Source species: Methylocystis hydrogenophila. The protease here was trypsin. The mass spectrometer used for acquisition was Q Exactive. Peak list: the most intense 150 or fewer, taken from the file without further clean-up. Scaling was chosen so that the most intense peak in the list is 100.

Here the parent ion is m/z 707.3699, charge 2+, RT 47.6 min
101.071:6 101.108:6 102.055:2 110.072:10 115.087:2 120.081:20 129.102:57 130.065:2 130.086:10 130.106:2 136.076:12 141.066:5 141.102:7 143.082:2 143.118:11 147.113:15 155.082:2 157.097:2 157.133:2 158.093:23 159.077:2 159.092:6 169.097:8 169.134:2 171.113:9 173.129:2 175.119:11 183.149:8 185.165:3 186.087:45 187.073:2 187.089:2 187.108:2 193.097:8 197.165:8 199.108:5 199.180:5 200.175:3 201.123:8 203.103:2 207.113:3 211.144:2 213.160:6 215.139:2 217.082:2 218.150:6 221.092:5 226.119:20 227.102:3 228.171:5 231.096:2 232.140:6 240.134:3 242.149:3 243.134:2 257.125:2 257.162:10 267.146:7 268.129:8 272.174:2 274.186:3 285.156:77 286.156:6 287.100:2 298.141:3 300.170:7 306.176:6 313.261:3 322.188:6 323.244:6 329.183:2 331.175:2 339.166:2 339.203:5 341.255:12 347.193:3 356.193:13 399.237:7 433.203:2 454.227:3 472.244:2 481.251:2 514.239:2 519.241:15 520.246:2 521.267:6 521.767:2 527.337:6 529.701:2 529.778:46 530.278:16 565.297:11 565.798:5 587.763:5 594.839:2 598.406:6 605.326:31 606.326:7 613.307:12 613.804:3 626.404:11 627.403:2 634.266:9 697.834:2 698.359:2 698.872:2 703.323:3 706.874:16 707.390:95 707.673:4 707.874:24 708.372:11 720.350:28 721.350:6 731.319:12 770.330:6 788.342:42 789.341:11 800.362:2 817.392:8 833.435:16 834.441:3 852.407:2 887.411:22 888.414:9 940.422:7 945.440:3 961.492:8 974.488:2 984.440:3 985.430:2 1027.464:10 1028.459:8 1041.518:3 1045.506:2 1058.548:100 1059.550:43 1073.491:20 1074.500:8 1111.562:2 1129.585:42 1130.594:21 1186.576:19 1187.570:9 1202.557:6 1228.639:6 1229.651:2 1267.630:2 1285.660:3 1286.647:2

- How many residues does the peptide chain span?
  The peptide is 13 residues long.

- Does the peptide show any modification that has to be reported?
  No modifications to list.

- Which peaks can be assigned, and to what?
  m/z 147.113: y1 +K
m/z 218.150: y2 +A
m/z 347.193: y3 +E
m/z 519.241: y5 +GD
m/z 634.266: y6 +D
m/z 731.319: y7 +P
m/z 788.342: y8 +G
m/z 887.411: y9 +V
m/z 1073.491: y10 +W
m/z 1186.576: y11 +I
m/z 228.171: b2 +KV
m/z 341.255: b3 +I
m/z 527.337: b4 +W
m/z 626.404: b5 +V
m/z 1267.630: b12
m/z 129.102: y1-H2O
m/z 130.086: y1-NH3
m/z 201.123: y2-NH3
m/z 329.183: y3-H2O
m/z 770.330: y8-H2O
m/z 211.144: b2-NH3
m/z 323.244: b3-H2O
m/z 101.108: a1
m/z 200.175: a2
m/z 313.261: a3
m/z 598.406: a5
m/z 399.237: internal VIW
m/z 102.055: immonium E
m/z 159.092: immonium W
m/z 130.106: y1-H2O M+1
m/z 520.246: y5 M+1
m/z 627.403: b5 M+1
m/z 789.341: y8 M+1
m/z 888.414: y9 M+1
m/z 1074.500: y10 M+1
m/z 1187.570: y11 M+1

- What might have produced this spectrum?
  KVIWVGPDGDEAK
ID confidence: 99%
Lower-ranked matches: -

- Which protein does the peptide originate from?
  Formylmethanofuran dehydrogenase (EHO51_08990, A0A3G8M5J2, Methylocystis rosea), residues 126 to 138.

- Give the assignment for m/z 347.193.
  m/z 347.193 is labelled y3, which refers to the last 3 residues (EAK), charge 1+.

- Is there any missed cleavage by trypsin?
  Number missed: 1, directly after K1.